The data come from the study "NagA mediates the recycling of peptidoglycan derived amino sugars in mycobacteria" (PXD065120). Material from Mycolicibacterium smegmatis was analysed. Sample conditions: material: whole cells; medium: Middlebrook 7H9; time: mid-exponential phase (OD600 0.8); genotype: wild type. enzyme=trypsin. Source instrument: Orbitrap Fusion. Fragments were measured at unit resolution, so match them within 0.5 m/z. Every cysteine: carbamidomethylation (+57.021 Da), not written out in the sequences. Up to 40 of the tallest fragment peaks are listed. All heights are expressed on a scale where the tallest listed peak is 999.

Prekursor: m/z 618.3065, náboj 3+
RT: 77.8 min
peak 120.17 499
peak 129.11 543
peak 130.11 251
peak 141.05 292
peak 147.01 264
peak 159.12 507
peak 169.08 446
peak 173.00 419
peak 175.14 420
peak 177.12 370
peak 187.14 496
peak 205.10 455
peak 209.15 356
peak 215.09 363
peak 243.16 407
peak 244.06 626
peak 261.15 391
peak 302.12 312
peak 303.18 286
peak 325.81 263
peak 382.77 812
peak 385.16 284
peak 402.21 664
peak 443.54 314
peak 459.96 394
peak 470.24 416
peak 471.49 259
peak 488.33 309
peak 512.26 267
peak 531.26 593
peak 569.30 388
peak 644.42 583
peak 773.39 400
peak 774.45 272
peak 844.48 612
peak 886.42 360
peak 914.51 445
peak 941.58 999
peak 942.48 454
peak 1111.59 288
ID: DGETDGAAAAAHALDLINK
Chance of being right: 90%
Competing matches: none
Elemental formula: C77H125N23O30
Mass error: +0.8 ppm
Explained intensity: 18%
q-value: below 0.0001
Taxon: Mycolicibacterium smegmatis
Order not shown by the fragments: D1-G2, T4-A8, A9-I17
Interpreted peaks:
129.11: y1-H2O
147.01: y1
173.00: b2
243.16: y2-H2O
261.15: y2
302.12: b3
385.16: b4-H2O
569.30: y11^2